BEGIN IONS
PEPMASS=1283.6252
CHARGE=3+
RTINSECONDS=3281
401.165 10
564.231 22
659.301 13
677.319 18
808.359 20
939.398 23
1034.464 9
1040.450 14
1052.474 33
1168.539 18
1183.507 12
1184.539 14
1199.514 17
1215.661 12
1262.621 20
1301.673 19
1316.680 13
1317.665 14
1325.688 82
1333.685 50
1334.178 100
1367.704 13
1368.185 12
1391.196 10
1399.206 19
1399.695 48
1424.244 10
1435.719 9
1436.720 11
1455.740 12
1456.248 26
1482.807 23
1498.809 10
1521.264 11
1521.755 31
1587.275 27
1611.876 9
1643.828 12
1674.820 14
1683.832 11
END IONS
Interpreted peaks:
ion	m/z
y24 2+	1325.688
b9	1052.474
y27 2+ iso1	1521.755
y26 2+ iso1	1456.248
b8	939.398
y14	1482.807
b5	564.231
b7	808.359
y25 2+	1399.206
b6	677.319
b10	1199.514
b6-H2O	659.301
y24-H2O 2+	1316.680
y26 2+	1455.740
y11	1215.661
y27 2+	1521.264
b4	401.165
b9-H2O	1034.464
Putative peptide: SPSEYLMMLM(ox)PPSQEEEKDKPVAPSNVLSMAQLR (prob. 85%) / SPSEYLMMLMPPSQEEEKDKPVAPSNVLSM(ox)AQLR (prob. 5%)
Localization is not certain.
Molecular formula: C165H270N42O55S4 | Calculated monoisotopic mass: 3847.8505 Da | Mass error: +0.9 ppm | Protein: DNA-directed RNA polymerase III subunit RPC5 (POLR3E, Q9NVU0) | Position in protein: 241-274 | Organism: Homo sapiens | Order not shown by the fragments: S1-E4, P11-K20, P21-A23, P24-R34

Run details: Origin (species): Homo sapiens. Proteolysis was carried out with trypsin. How were the ions fragmented? By HCD.